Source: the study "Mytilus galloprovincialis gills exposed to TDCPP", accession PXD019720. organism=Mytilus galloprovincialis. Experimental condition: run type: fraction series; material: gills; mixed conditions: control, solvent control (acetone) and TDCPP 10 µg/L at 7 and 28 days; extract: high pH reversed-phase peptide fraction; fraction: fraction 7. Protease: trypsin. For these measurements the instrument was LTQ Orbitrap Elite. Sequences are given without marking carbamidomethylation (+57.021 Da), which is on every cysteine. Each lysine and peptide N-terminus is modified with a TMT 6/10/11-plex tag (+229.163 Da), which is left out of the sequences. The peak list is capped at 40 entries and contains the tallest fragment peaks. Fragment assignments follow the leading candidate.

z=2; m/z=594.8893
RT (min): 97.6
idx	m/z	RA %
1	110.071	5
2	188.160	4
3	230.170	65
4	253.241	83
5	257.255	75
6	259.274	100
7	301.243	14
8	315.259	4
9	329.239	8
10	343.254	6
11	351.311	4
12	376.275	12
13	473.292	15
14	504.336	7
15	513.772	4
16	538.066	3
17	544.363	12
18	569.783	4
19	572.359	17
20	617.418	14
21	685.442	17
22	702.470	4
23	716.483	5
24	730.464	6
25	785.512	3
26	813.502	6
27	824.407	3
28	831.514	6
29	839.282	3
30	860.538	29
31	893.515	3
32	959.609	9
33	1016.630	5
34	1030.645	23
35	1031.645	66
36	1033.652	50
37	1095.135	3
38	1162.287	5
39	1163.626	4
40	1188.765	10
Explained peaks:
- 376.28: y1+
- 504.34: y2+
- 617.42: y3+
- 716.48: y4+
- 860.54: y6+
- 329.24: b1+
- 473.29: b3+
- 572.36: b4+
- 685.44: b5+
- 813.50: b6+
- 785.51: y5-H2O+
- 301.24: a1+
- 544.36: a4+
- 1188.77: parent+
- 230.17: cleaved tag
Sequence: VGSVLQK
Probability correct: 0.99
Alternatives: none found
Formula: C48[13C]8H99N11[15N]2O14
Precursor error: -0.3 ppm
Intensity explained: 33%
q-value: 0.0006
Stretches of unproven order: G2-S3